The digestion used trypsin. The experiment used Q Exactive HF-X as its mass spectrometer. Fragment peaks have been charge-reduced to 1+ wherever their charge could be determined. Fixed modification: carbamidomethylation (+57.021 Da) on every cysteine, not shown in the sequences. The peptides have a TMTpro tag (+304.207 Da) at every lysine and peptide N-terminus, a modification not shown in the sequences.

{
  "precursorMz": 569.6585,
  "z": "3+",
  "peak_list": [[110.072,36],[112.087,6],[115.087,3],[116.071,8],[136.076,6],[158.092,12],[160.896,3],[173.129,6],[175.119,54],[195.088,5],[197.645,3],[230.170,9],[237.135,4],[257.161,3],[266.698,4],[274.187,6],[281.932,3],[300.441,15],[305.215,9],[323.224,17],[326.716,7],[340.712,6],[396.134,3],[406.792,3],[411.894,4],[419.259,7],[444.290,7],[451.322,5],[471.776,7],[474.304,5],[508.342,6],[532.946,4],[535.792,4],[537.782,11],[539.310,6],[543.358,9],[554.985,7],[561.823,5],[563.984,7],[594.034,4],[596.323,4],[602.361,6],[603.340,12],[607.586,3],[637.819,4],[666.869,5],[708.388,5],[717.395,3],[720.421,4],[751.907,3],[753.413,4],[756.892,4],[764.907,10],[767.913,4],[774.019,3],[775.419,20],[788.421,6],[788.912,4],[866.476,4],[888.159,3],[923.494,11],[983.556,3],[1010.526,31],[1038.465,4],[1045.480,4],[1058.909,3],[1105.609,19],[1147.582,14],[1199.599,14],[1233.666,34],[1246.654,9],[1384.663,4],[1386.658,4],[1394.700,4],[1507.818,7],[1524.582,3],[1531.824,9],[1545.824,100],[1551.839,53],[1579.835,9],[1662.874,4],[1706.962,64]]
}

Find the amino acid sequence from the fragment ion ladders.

Precursor: m/z 569.6585; charge: 3+; neutral mass: 1705.954 Da.

y series from the C-terminal end, starting value H2O + H+ (19.018):
y1 175.119: +156.101 = R
y2 274.187: +99.068 = V
y4 474.304: +200.117 = tentatively L/I + S, or T + V, order unknown
y5 602.361: +128.057 = Q
y7 866.476: +264.115 = tentatively T + Y, order unknown
y8 923.494: +57.018 = G
y9 1010.526: +87.032 = S
y10 1147.582: +137.056 = H
y11 1246.654: +99.072 = V
The gap from the last y ion to the whole peptide (MH+) is 460.31, which corresponds to R with the terminal +304.21

For the b series, read from the N-terminus and start from a proton (1.007):
b? 1105.609: +1104.602 = a gap, not read here
b? 1233.666: +128.057 = Q

What the steps support is RVHSG<gap 264.115>Q<gap 200.117>VR; they leave the rest open.

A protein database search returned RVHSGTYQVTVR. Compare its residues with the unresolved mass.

264.115 Da is TY, whose residues add up to 264.111.
200.117 Da is VT, whose residues add up to 200.116.
Its calculated mass is 1705.955 Da, and the precursor gives 1705.954.

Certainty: almost certain, 99%
Peak assignments:
175.119,y(1)
274.187,y(2)
474.304,y(4)
602.361,y(5)
866.476,y(7)
923.494,y(8)
1010.526,y(9)
1147.582,y(10)
1246.654,y(11)
471.776,b(6)^2+
1105.609,b(7)
1233.666,b(8)
666.869,b(9)^2+
717.395,b(10)^2+
158.092,y(1)-NH3
257.161,y(2)-NH3
543.358,b(2)-NH3
340.712,b(3)-NH3^2+
708.388,b(10)-H2O^2+
563.984,p-NH3^3+
1706.962,p
110.072,imm. H
112.087,imm. R-NH3
136.076,imm. Y
305.215,tag ion